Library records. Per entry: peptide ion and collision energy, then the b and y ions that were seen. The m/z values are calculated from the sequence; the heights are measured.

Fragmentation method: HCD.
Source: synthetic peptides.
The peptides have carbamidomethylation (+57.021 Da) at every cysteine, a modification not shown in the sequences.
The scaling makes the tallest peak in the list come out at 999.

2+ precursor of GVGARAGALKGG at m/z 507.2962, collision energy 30
<peaks>
133.061, 30 y2
157.097, 70 b2
214.119, 30 b3
261.156, 220 y3
374.240, 30 y4
429.251, 50 y10^2+
441.269, 90 b10^2+
469.780, 220 b11^2+
478.785, 30 y11^2+
512.294, 20 b6
569.315, 20 b7
573.336, 10 y7
640.353, 200 b8
753.437, 999 b9
857.495, 100 y10
881.532, 40 b10
</peaks>

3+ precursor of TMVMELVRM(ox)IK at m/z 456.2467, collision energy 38
<peaks>
147.113, 581 y1
233.095, 999 b2
260.197, 127 y2
388.247, 145 y6^2+
452.768, 182 y7^2+
518.288, 490 y8^2+
563.333, 218 y4
567.822, 236 y9^2+
662.402, 400 y5
775.486, 418 y6
904.528, 690 y7
1035.569, 345 y8
</peaks>

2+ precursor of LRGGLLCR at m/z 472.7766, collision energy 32
<peaks>
175.119, 440 y1
270.192, 140 b2
305.705, 20 b6^2+
327.214, 20 b3
335.150, 60 y2
384.235, 10 b4
416.235, 140 y7^2+
448.234, 80 y3
497.319, 240 b5
561.318, 40 y4
610.404, 490 b6
618.339, 90 y5
675.361, 999 y6
770.434, 160 b7
</peaks>

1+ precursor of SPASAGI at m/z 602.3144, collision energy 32
<peaks>
185.092, 659 b2
256.129, 999 b3
260.160, 240 y3
343.161, 609 b4
347.193, 280 y4
471.220, 569 b6
515.282, 260 y6
</peaks>

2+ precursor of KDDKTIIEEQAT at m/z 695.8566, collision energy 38
<peaks>
120.066, 999 y1
191.103, 385 y2
244.129, 493 b2
319.161, 96 y3
359.156, 686 b3
487.251, 914 b4
536.780, 132 b9^2+
588.299, 361 b5
701.383, 686 b6
814.467, 566 b7
943.509, 313 b8
1072.552, 325 b9
1200.611, 84 b10
</peaks>

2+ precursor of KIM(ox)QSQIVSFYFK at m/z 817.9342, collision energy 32
<peaks>
147.113, 517 y1
242.186, 106 b2
294.181, 999 y2
366.689, 59 b6^2+
389.222, 82 b3
423.231, 129 b7^2+
457.245, 564 y3
472.765, 94 b8^2+
516.281, 141 y8^2+
517.280, 59 b4
604.312, 341 y4
671.347, 24 b11^2+
691.345, 682 y5
697.345, 94 y11^2+
732.371, 282 b6
753.887, 35 y12^2+
790.413, 446 y6
845.455, 329 b7
903.497, 223 y7
944.523, 212 b8
1031.555, 376 y8
1118.588, 435 y9
1178.624, 270 b10
1246.647, 235 y10
1341.687, 129 b11
1393.682, 153 y11
1488.755, 35 b12
1506.766, 82 y12
</peaks>

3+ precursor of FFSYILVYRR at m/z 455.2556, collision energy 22
<peaks>
295.144, 70 b2
410.264, 20 y6^2+
491.795, 50 y7^2+
535.311, 999 y8^2+
608.846, 290 y9^2+
</peaks>

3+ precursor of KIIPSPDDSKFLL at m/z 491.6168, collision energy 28
<peaks>
132.102, 290 y1
242.186, 50 b2
245.186, 70 y2
270.181, 20 b5^2+
355.270, 509 b3
361.708, 10 y6^2+
452.323, 100 b4
467.748, 999 y8^2+
511.264, 30 y9^2+
520.349, 50 y4
539.355, 549 b5
559.790, 120 y10^2+
607.381, 90 y5
614.832, 100 b11^2+
616.332, 20 y11^2+
671.374, 80 b12^2+
722.408, 170 y6
751.435, 20 b7
837.435, 150 y7
866.462, 20 b8
934.488, 110 y8
953.494, 10 b9
1021.520, 10 y9
1081.589, 10 b10
</peaks>

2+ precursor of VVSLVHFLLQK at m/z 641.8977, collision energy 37
<peaks>
147.113, 410 y1
199.144, 999 b2
275.171, 270 y2
286.176, 569 b3
388.255, 300 y3
393.237, 350 y6^2+
399.260, 260 b4
442.771, 140 y7^2+
498.329, 30 b5
499.313, 50 y8^2+
501.340, 420 y4
542.829, 300 y9^2+
592.364, 90 y10^2+
635.388, 200 b6
648.408, 619 y5
782.456, 320 b7
785.467, 979 y6
884.535, 430 y7
895.540, 210 b8
997.619, 120 y8
1008.624, 130 b9
1084.651, 769 y9
1183.720, 100 y10
</peaks>

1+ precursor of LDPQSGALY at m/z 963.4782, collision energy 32
<peaks>
229.118, 38 b2
295.165, 96 y2
454.230, 115 b4
510.256, 77 y5
541.262, 135 b5
598.283, 173 b6
638.314, 38 y6
669.320, 999 b7
735.367, 864 y7
782.404, 327 b8
</peaks>

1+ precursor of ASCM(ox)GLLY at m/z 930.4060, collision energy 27
<peaks>
295.165, 30 y2
319.107, 150 b3
466.142, 180 b4
523.164, 360 b5
612.306, 90 y5
636.248, 999 b6
749.332, 519 b7
772.337, 110 y6
</peaks>

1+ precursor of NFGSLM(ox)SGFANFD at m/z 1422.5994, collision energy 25
<peaks>
666.292, 579 b6
753.324, 450 b7
757.315, 509 y7
904.351, 679 y8
957.413, 519 b9
1028.451, 789 b10
1142.494, 999 b11
1161.488, 639 y11
1289.562, 839 b12
</peaks>

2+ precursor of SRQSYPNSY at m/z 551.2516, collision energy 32
<peaks>
182.081, 230 y1
244.140, 40 b2
269.113, 220 y2
311.651, 10 b5^2+
360.177, 60 b6^2+
372.199, 20 b3
383.156, 20 y3
459.231, 150 b4
460.715, 50 b8^2+
480.209, 160 y4
622.294, 999 b5
643.272, 10 y5
719.347, 10 b6
833.390, 300 b7
920.422, 70 b8
</peaks>